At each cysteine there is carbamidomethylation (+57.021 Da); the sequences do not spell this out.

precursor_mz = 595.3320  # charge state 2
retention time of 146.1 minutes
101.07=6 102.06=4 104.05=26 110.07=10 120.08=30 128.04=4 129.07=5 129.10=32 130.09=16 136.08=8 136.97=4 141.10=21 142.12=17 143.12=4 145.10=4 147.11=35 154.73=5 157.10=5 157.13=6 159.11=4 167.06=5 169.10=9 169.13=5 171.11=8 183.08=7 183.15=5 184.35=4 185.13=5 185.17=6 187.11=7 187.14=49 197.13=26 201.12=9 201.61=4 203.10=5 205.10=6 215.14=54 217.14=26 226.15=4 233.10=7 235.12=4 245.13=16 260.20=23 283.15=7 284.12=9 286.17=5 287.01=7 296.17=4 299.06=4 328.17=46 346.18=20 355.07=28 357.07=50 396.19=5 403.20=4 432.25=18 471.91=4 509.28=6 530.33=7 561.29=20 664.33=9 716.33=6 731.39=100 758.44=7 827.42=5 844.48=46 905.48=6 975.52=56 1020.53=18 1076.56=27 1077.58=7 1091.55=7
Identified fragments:
y1 +K 147.11
y2 +L 260.20
y4 +GD 432.25
y5 +Q(deam) 561.29
y7 +GI 731.39
y8 +L 844.48
y9 +M 975.52
y10 +T 1076.56
b2 +IT 215.14
b3 +M 346.18
y1-H2O 129.10
y1-NH3 130.09
b2-H2O 197.13
b3-H2O 328.17
a2 187.14
internal LG-CO 143.12
internal LG 171.11
internal TM-CO 205.10
internal ML-CO 217.14
internal TM 233.10
internal ML 245.13
immonium M 104.05
Proposed sequence: ITMLGIQ(deam)GDLK - 0.99
Mods: deamidation on Q7 | Elemental formula: C52H92N12O17S | Calculated monoisotopic mass: 1188.6424 Da | Backbone bonds with an ion: 8 of 10 | Species: Homo sapiens | Measured neutral mass: 1188.649 Da

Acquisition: Derived from Homo sapiens. The sample: material: colorectal tissue, microdissected cells (FFPE); clinical group: normal mucosa. Proteolysis: trypsin. Ion dissociation was performed by HCD.